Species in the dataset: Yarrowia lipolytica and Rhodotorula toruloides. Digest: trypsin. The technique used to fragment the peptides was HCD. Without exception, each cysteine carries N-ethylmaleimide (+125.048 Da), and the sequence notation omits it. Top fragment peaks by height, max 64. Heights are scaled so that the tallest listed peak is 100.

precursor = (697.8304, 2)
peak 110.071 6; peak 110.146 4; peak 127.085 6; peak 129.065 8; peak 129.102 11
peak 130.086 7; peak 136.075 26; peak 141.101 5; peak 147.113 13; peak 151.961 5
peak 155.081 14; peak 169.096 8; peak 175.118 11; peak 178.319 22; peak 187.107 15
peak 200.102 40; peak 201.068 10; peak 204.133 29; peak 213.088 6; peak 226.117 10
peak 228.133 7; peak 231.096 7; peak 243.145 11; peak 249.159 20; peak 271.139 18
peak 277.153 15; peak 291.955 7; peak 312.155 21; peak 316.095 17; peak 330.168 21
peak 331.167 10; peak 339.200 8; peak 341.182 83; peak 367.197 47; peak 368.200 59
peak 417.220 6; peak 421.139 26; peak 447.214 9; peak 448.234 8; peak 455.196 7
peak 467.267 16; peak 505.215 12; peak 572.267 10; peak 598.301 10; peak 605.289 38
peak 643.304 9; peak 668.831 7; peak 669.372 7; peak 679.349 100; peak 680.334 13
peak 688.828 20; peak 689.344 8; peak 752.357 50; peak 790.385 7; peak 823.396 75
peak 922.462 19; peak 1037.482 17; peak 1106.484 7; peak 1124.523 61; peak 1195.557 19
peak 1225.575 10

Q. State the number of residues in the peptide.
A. 15 residues in total.

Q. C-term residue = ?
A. K (lysine).

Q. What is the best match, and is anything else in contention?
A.
- GAAASDVAFGTANDK | 0.99

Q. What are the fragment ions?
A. 823.396 = y8, 1124.523 = y11, 752.357 = y7, 200.102 = b3, 605.289 = y6, 688.828 = prec-H2O²⁺, 1195.557 = y12, 922.462 = y9, 271.139 = b4, 1037.482 = y10, 147.113 = y1, 243.145 = a4, 129.102 = y1-H2O, 572.267 = b7, 643.304 = b8, 447.214 = y4, 129.065 = b2, 130.086 = y1-NH3

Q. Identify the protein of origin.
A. RHTO0S14e01486g1_1 (RHTO0S_14e01486g, A0A061BBG3, Rhodotorula toruloides), residues 288 to 302; the same sequence is also encoded elsewhere (other genes: 3).